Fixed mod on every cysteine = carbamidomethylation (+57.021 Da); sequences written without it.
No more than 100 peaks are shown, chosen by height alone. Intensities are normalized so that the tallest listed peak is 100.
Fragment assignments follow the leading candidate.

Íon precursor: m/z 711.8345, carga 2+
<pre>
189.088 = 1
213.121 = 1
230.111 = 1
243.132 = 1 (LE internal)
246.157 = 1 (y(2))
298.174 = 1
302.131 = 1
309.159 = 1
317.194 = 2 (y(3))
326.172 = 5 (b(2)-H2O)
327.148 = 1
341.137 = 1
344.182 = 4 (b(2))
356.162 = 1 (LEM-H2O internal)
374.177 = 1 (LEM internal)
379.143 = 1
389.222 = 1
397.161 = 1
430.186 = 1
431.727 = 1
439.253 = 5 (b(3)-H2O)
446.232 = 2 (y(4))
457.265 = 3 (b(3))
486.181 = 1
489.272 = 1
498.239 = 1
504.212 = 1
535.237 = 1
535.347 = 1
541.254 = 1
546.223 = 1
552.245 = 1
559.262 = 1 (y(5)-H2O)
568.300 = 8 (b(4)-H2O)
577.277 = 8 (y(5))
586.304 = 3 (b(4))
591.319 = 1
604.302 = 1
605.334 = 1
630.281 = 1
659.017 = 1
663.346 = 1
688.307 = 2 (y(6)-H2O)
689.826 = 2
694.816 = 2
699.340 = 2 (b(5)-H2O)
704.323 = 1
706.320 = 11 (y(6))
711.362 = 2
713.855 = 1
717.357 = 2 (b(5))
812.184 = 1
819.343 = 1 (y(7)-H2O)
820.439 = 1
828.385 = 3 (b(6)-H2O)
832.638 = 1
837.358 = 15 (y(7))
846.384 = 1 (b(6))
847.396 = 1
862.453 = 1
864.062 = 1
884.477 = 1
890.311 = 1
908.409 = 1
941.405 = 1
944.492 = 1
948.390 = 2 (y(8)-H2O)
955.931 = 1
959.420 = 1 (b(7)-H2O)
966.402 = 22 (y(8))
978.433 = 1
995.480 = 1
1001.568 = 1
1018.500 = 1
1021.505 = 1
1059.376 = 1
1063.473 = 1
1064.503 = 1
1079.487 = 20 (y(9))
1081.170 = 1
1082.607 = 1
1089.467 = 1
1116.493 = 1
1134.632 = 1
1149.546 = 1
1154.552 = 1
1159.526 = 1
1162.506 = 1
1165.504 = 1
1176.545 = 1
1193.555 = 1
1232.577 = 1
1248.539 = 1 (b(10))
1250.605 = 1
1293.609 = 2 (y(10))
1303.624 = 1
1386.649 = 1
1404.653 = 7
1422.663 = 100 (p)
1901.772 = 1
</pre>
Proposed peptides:
#1 EK(+86.04)LEMEMEAAR	0.90
Mods: hydroxyisobutyrylation on K2; Chemical formula: C58H99N15O22S2; Explained intensity: 81%; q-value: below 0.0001; From protein: Non-POU domain-containing octamer-binding protein (Nono, Q99K48); Position in protein: 296-306; Order not shown by the fragments: none

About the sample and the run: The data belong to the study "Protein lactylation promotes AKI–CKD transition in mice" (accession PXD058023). The sample is from Mus musculus. Digestion protease: trypsin. Note that the instrument was timsTOF Pro. Note that fragments of known charge are reported as if singly charged.